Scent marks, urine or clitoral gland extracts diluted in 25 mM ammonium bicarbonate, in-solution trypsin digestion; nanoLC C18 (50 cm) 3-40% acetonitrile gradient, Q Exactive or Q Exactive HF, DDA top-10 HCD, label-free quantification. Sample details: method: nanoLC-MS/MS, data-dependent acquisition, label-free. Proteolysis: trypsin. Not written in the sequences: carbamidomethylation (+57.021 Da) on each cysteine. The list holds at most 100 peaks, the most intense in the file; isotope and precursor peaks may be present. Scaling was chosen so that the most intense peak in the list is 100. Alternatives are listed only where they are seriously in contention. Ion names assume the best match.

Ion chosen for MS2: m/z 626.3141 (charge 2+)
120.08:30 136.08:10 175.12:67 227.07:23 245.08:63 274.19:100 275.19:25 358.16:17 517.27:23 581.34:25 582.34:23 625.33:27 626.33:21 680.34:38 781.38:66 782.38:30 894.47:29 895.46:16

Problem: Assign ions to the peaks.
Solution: y1+ at 175.12, y4+ at 517.27, y5+ at 680.34, y6+ at 781.38, y7+ at 894.47, b2+ at 245.08, b3+ at 358.16, b2-H2O+ at 227.07, immonium Y at 136.08, y6+ isotope at 782.38, y7+ isotope at 895.46

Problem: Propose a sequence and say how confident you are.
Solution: EDIITYLNDR
Confidence in the match: confident, 99%
Alternative assignments: -

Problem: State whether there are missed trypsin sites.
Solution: No.

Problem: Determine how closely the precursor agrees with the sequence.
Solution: The deviation from the calculated m/z of 626.3144 is -0.5 ppm.

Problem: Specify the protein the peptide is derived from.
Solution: Pancreatic secretory granule membrane major glycoprotein GP2 (Gp2, P19218), residues 243 to 252; it is shared, with other genes numbering 1.

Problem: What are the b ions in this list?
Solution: b2 and b3.